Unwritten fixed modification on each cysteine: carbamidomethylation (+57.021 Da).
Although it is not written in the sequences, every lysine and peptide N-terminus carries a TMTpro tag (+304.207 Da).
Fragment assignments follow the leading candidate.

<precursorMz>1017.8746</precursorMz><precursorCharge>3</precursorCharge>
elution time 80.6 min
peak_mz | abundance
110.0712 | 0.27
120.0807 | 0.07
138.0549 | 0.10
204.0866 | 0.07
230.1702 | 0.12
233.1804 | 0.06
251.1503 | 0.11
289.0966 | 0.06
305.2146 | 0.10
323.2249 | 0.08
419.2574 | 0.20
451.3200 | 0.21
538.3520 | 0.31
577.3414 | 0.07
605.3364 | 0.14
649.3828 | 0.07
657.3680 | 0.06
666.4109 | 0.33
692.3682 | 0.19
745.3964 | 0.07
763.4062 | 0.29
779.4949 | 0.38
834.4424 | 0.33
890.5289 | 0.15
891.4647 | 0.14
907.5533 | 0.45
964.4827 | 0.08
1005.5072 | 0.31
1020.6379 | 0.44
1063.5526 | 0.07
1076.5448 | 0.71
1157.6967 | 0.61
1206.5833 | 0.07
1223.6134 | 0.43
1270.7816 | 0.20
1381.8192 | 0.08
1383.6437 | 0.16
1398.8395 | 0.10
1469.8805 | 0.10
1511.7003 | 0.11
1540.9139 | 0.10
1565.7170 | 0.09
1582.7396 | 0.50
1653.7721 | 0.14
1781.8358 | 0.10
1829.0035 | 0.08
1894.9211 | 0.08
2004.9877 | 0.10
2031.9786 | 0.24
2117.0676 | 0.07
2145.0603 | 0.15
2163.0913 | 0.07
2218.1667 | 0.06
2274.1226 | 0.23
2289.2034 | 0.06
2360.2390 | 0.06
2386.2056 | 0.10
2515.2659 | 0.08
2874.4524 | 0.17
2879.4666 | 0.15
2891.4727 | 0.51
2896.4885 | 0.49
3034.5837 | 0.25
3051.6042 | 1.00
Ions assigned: 451.32 -> y1 +K; 538.35 -> y2 +S; 666.41 -> y3 +Q; 779.49 -> y4 +L; 907.55 -> y5 +Q; 1020.64 -> y6 +L; 1157.70 -> y7 +H; 1270.78 -> y8 +L; 1398.84 -> y9 +Q; 1469.88 -> y10 +A; 1540.91 -> y11 +A; 1829.00 -> y13 +CQ; 2218.17 -> y17; 2289.20 -> y18 +A; 2360.24 -> y19 +A; 419.26 -> b1 +N; 605.34 -> b2 +W; 692.37 -> b3 +S; 763.41 -> b4 +A; 834.44 -> b5 +A; 891.46 -> b6 +G; 1005.51 -> b7 +N; 1076.54 -> b8 +A; 1223.61 -> b9 +F; 1383.64 -> b10 +C; 1511.70 -> b11 +Q; 1582.74 -> b12 +A; 1653.77 -> b13 +A; 1781.84 -> b14 +Q; 1894.92 -> b15 +L; 2031.98 -> b16 +H; 2145.06 -> b17 +L; 2386.21 -> b19 +QL; 649.38 -> y3-NH3; 890.53 -> y5-NH3; 1381.82 -> y9-NH3; 745.40 -> b4-H2O; 1206.58 -> b9-NH3; 1565.72 -> b12-NH3; 577.34 -> a2; 2117.07 -> a17; 3051.60 -> parent; 251.15 -> LH internal; 289.10 -> CQ internal; 110.07 -> immonium H; 120.08 -> immonium F; 305.21 -> intact tag
Leading candidate: NWSAAGNAFCQAAQLHLQLQSK - 0.99
Mods: only the fixed ones; Monoisotopic mass: 3050.6006 Da; Precursor mass error: +0.5 ppm; Bond coverage: 21 of 21; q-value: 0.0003; From protein: Alpha-soluble NSF attachment protein (Napa, P54921); Organism: Rattus norvegicus; Precursor neutral mass: 3050.602 Da; Residues whose order the peaks leave open: none

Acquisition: This one is from Rattus norvegicus. Enzyme: trypsin. The mass spectrometer was Q Exactive HF.